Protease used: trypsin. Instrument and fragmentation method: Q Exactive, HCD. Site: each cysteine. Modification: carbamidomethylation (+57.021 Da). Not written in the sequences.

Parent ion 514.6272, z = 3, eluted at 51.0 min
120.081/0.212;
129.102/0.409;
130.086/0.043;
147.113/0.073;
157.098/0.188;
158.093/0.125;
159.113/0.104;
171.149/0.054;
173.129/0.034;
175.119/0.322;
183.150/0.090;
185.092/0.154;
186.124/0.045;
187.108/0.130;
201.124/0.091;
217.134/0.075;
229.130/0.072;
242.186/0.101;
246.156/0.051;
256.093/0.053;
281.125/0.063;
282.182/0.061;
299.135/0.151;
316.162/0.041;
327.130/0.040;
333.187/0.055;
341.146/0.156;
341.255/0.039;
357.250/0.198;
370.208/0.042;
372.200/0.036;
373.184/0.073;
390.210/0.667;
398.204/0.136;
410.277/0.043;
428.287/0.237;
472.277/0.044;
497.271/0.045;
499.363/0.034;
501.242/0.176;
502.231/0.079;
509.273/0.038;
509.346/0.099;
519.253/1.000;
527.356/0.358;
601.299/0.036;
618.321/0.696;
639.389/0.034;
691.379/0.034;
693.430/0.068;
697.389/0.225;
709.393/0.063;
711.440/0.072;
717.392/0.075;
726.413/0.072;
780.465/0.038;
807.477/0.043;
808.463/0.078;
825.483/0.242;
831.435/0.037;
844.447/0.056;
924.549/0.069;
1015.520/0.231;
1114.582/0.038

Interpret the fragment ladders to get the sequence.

In neutral form, the 3+ precursor at m/z 514.6272 has a mass of 1540.860 Da.

y series, C-terminal residue first, counted from water plus a proton (19.018):
y1 175.119: +156.101 = R
y2 246.156: +71.037 = A
y3 333.187: +87.031 = S
y4 390.210: +57.023 = G
y5 519.253: +129.043 = E
y6 618.321: +99.068 = V
y7 717.392: +99.071 = V
y8 831.435: +114.043 = N
y10 1015.520: +184.085 = possibly P + S (order not shown)
y11 1114.582: +99.062 = V
Intact peptide (MH+) less the final y ion: 427.29 = residues not identified by this step

Beginning at a proton (1.007), read the b ions from the N-terminus:
b2 187.108: +186.101 = possibly S + V (order not shown)
b4 428.287: +241.179 = possibly K + L/I (order not shown)
b5 527.356: +99.069 = V
b7 711.440: +184.084 = possibly P + S (order not shown)
b8 825.483: +114.043 = N
b9 924.549: +99.066 = V

These steps get as far as [gap 186.101][gap 241.179]V[gap 184.084]NVVEGSAR, leaving the gaps open.

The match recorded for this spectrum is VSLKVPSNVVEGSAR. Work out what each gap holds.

VS accounts for the 186.101 gap (calc. 186.100).
LK accounts for the 241.179 gap (calc. 241.179).
PS accounts for the 184.084 gap (calc. 184.085).
Its calculated mass is 1540.857 Da, and the precursor gives 1540.860.

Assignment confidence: 99%
Peak assignments: 175.119 [y_1]; 246.156 [y_2]; 333.187 [y_3]; 390.210 [y_4]; 519.253 [y_5]; 618.321 [y_6]; 717.392 [y_7]; 831.435 [y_8]; 1015.520 [y_10]; 1114.582 [y_11]; 187.108 [b_2]; 428.287 [b_4]; 527.356 [b_5]; 711.440 [b_7]; 825.483 [b_8]; 924.549 [b_9]; 158.093 [y_1-NH3]; 229.130 [y_2-NH3]; 316.162 [y_3-NH3]; 372.200 [y_4-H2O]; 373.184 [y_4-NH3]; 501.242 [y_5-H2O]; 502.231 [y_5-NH3]; 601.299 [y_6-NH3]; 282.182 [b_3-H2O]; 410.277 [b_4-H2O]; 509.346 [b_5-H2O]; 693.430 [b_7-H2O]; 807.477 [b_8-H2O]; 808.463 [b_8-NH3]; 159.113 [a_2]; 499.363 [a_5]; 157.098 [int PS-CO]; 173.129 [int SL-CO]; 185.092 [int PS]; 201.124 [int SL]; 242.186 [int LK]; 281.125 [int PSN-H2O]; 299.135 [int PSN]; 341.255 [int LKV]; 398.204 [int VPSN]; 497.271 [int PSNVV]